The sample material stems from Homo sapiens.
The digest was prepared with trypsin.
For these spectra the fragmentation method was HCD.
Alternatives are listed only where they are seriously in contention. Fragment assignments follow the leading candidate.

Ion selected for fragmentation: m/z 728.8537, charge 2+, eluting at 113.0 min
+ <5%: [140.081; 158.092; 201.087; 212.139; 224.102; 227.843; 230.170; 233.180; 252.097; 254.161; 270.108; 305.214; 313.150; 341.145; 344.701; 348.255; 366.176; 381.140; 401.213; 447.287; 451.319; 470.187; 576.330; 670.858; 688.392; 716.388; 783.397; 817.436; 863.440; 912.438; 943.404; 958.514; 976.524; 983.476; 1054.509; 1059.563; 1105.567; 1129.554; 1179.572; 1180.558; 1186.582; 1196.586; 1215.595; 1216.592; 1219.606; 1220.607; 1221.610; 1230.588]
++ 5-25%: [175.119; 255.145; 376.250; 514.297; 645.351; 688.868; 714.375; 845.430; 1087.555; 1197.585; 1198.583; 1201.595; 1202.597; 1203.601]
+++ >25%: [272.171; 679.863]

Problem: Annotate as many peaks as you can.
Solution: {"y1 +R": 175.119, "y2 +P": 272.171, "y3 +E": 401.213, "y4 +I": 514.297, "y6 +AE": 714.375, "b1 +(tmtpro)-A": 376.250, "b2 +A": 447.287, "b3 +E": 576.330, "b6 +S(ph)AE": 943.404, "y1-17": 158.092, "y2-18": 254.161, "y2-17": 255.145, "y7-98": 783.397, "y8-98": 912.438, "y9-98": 983.476, "b4-98": 645.351, "b5-98": 716.388, "b6-98": 845.430, "b7-98": 958.514, "b8-98": 1087.555, "a1": 348.255, "parent-98(2+)": 679.863, "int(AE)": 201.087, "tag ion": 305.214}

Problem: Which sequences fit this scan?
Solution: (tmtpro)-AAES(ph)AEIEPR
How sure: firm, 99%

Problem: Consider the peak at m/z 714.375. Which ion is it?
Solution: m/z 714.375 is due to y6, that is, the last 6 residues (AEIEPR), charge 1+.

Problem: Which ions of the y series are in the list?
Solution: y1, y2, y3, y4 and y6.